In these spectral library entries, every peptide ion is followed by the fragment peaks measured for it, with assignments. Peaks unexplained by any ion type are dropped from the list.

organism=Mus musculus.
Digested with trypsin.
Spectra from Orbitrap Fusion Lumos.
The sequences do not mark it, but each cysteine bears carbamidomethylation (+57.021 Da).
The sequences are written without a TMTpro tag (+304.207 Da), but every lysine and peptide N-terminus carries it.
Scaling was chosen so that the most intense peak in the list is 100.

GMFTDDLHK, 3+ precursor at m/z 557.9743
110.072 = 100% imm. H; 120.081 = 27% imm. F; 294.696 = 17% y2++; 305.215 = 17% tag ion; 362.237 = 22% b1; 451.323 = 54% y1; 493.277 = 12% b2; 588.381 = 13% y2; 971.456 = 32% b6
Match confidence: 99%

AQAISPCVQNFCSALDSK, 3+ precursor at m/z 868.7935
101.072 = 16% imm. Q; 120.081 = 29% imm. F; 305.216 = 38% tag ion; 376.252 = 25% b1; 451.323 = 65% y1; 504.309 = 32% b2; 538.354 = 68% y2; 575.354 = 56% b3; 653.380 = 42% y3; 688.436 = 78% b4;
757.453 = 14% b5-H2O; 766.475 = 29% y4; 775.467 = 100% b5; 924.532 = 18% y6
Match confidence: 90%

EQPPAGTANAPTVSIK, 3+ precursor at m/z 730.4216
158.093 = 4% int. AN-CO; 171.114 = 8% int. PT-CO; 181.099 = 14% int. PT-H2O; 186.089 = 10% int. AN; 199.110 = 11% int. PT; 305.217 = 13% tag ion; 406.270 = 4% a1; 424.221 = 4% int. PPAGT; 434.258 = 24% b1; 451.323 = 49% y1;
534.323 = 11% a2; 562.318 = 100% b2; 564.411 = 20% y2; 651.438 = 51% y3; 659.373 = 13% b3; 750.504 = 15% y4; 799.472 = 5% a5; 827.468 = 19% b5; 851.562 = 7% y5; 867.473 = 4% b6-NH3;
884.494 = 9% b6; 948.615 = 22% y6; 985.528 = 4% b7; 1056.579 = 5% b8; 1170.622 = 6% b9
Match confidence: 99%

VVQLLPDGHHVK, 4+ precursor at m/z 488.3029
101.071 = 32% imm. Q; 110.072 = 77% imm. H; 305.217 = 20% tag ion; 344.229 = 21% y3++; 376.293 = 8% a1; 404.285 = 88% b1; 407.169 = 15% int. PDGH; 441.268 = 13% y5++; 451.321 = 69% y1; 503.354 = 70% b2;
538.309 = 8% y7-H2O++; 547.310 = 38% y7++; 550.389 = 48% y2; 631.414 = 100% b3; 643.300 = 13% int. PDGHHV; 687.451 = 45% y3; 744.504 = 33% b4
Match confidence: 99%

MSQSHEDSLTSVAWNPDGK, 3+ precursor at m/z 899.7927
110.072 = 39% imm. H; 305.216 = 19% tag ion; 438.225 = 20% b5++; 451.324 = 22% y1; 502.746 = 21% b6++; 508.344 = 48% y2; 551.249 = 8% b7-H2O++; 560.258 = 79% b7++; 594.769 = 59% b8-H2O++; 603.776 = 95% b8++;
623.370 = 23% y3; 651.320 = 54% b9-H2O++; 660.326 = 21% b9++; 701.834 = 48% b10-H2O++; 710.843 = 13% b10++; 720.427 = 100% y4; 738.384 = 26% b4; 745.347 = 40% b11-H2O++; 754.355 = 12% b11++; 794.886 = 9% b12-H2O++;
817.450 = 10% y5-NH3; 834.471 = 21% y5; 875.437 = 9% b5; 1004.490 = 10% b6; 1119.515 = 14% b7
Match confidence: 99%

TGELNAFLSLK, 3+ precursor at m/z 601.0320
120.081 = 100% imm. F; 305.216 = 20% tag ion; 451.321 = 69% y1; 592.330 = 80% b3; 651.439 = 44% y3; 705.417 = 44% b4; 819.456 = 54% b5; 890.502 = 39% b6
Match confidence: 99%